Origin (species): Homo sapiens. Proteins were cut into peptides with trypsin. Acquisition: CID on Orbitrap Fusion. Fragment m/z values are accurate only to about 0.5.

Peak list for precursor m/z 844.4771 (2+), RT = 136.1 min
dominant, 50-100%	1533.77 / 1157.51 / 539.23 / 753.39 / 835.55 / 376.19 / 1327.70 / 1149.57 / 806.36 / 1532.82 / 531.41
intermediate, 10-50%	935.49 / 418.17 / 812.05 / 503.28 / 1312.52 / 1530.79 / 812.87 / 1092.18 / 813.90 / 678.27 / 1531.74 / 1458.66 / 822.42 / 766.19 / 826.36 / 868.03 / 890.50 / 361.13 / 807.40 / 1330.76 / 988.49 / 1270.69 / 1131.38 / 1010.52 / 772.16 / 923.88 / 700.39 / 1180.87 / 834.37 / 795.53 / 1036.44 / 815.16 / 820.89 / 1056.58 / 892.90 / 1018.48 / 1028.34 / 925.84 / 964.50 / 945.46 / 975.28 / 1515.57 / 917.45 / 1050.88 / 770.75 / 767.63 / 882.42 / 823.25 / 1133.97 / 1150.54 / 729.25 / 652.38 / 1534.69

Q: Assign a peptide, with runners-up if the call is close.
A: [TMT6plex]-MGIFQETLYK[TMT6plex] - high

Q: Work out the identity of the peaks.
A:
  361.13 b1
  376.19 y1
  418.17 b2
  503.28 a3
  531.41 b3
  539.23 y2
  652.38 y3
  678.27 b4
  753.39 y4
  806.36 b5
  807.40 b5 M+1
  835.55 precursor-H2O++
  882.42 y5
  917.45 b6-H2O
  935.49 b6
  1010.52 y6
  1018.48 b7-H2O
  1036.44 b7
  1149.57 b8
  1150.54 b8 M+1
  1157.51 y7
  1270.69 y8
  1312.52 b9
  1327.70 y9

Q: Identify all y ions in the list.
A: y1, y2, y3, y4, y5, y6, y7, y8 and y9.

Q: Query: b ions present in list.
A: b1, b2, b3, b4, b5, b6, b7, b8 and b9.

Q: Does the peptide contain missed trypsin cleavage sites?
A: There are none.

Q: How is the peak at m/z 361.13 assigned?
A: The m/z 361.13 peak is b1, meaning the first residue (M), charge 1+.